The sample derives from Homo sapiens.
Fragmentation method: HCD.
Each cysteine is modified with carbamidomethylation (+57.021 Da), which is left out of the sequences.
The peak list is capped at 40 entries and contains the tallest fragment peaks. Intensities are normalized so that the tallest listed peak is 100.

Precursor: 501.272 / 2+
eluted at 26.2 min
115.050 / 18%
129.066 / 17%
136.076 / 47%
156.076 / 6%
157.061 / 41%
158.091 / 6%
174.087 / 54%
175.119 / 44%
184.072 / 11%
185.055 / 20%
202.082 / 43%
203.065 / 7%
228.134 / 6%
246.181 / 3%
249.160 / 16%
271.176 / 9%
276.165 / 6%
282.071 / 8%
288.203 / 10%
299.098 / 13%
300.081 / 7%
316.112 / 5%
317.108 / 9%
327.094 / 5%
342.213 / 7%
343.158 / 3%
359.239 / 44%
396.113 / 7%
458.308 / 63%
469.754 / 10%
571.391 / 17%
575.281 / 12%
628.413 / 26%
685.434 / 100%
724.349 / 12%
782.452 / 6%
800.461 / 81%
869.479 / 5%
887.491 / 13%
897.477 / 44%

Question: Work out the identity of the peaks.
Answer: 115.050: int(GG), 158.091: y1-17, 174.087: a2, 175.119: y1, 184.072: b2-18, 185.055: b2-17, 202.082: b2, 203.065: int(SD), 228.134: int(GGL), 271.176: y2-17, 288.203: y2, 299.098: b3-18, 300.081: b3-17, 317.108: b3, 342.213: y3-17, 343.158: int(DGGL), 359.239: y3, 458.308: y4, 571.391: y5, 628.413: y6, 685.434: y7, 782.452: y8-18, 800.461: y8, 869.479: y9-18, 887.491: y9

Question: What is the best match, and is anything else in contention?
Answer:
* NSDGGLVALR - 99%

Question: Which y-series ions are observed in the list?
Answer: y1, y2, y3, y4, y5, y6, y7, y8 and y9.

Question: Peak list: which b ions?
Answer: b2 and b3.

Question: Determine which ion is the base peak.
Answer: The peak at m/z 685.434 is the ion y7, which here means the last 7 residues (GGLVALR), charge 1+.

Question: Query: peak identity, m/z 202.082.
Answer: Ion: b2. m/z: 202.082. Corresponds to the first 2 residues (NS), charge 1+.